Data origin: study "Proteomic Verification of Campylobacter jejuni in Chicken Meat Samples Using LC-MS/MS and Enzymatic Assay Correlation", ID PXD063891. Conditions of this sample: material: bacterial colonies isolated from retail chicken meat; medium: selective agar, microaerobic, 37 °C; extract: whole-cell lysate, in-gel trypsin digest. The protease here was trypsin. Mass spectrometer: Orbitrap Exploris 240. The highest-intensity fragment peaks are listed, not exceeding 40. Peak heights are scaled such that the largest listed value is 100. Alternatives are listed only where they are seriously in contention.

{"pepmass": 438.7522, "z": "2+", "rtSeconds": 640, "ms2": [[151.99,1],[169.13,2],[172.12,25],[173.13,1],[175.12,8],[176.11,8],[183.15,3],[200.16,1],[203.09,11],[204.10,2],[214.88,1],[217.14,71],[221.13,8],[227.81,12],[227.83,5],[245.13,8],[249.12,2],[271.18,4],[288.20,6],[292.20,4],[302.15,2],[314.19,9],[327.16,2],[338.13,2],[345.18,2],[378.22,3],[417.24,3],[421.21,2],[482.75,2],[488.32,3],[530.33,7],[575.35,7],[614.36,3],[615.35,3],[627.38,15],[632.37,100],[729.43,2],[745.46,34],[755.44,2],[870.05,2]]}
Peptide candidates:
1) MLGSSLLR | almost certain, 99%
Modifications: none
Calculated mass: 875.4899 Da
Share of listed intensity explained: 64%
Cleavages seen: 6 of 7
Order not fixed by the main ion series: S5-L6
Peak identities: {"y1": 175.12, "a2": 217.14, "b2": 245.13, "y2-NH3": 271.18, "y2": 288.20, "b3": 302.15, "internal LGSS": 345.18, "y4": 488.32, "y5": 575.35, "y6-H2O": 614.36, "y6": 632.37, "y7": 745.46}